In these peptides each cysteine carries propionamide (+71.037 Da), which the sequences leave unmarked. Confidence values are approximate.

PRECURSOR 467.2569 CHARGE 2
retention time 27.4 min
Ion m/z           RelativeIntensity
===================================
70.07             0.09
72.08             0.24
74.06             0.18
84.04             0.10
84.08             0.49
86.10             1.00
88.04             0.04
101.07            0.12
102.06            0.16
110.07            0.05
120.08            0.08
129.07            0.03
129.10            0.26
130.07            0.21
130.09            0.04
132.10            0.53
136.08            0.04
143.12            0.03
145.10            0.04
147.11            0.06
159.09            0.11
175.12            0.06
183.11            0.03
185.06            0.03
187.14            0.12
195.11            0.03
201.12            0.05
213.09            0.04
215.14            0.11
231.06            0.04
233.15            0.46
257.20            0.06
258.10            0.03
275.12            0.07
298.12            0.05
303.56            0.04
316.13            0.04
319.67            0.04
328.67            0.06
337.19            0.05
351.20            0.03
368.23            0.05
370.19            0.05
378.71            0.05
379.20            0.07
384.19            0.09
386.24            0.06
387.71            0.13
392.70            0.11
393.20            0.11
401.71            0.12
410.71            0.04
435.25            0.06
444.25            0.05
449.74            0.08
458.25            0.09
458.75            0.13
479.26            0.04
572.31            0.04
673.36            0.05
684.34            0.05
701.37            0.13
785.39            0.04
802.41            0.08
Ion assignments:
immonium T: 74.06
immonium E-H2O: 84.04
immonium K-NH3: 84.08
immonium L/I: 86.10
immonium E: 102.06
y1: 132.10
immonium W: 159.09
y2-H2O: 215.14
y2: 233.15
b2: 257.20
int EW-H2O: 298.12
int EW: 316.13
b3-H2O: 368.23
b3: 386.24
b6-H2O++: 392.70
b6-NH3++: 393.20
b6++: 401.71
p-H2O++: 458.25
p-NH3++: 458.75
b5-NH3: 684.34
b5: 701.37
b6: 802.41
Interpretation: KKEWETI (confidence 0.95)
Calculated monoisotopic mass: 932.4967 Da; Error: +2.7 ppm; Backbone bonds with an ion: 4 of 6; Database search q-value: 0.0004; Protein match: medium-chain acyl-CoA ligase (ACSM3, F1MES1)

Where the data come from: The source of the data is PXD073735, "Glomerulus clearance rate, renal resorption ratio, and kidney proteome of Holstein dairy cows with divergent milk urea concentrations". The specimen is from Bos taurus. Sample details: strain: German Holstein; material: kidney cortex and medulla; medium: total mixed ration, 15% crude protein. Proteolysis: trypsin. Spectra from Q Exactive HF.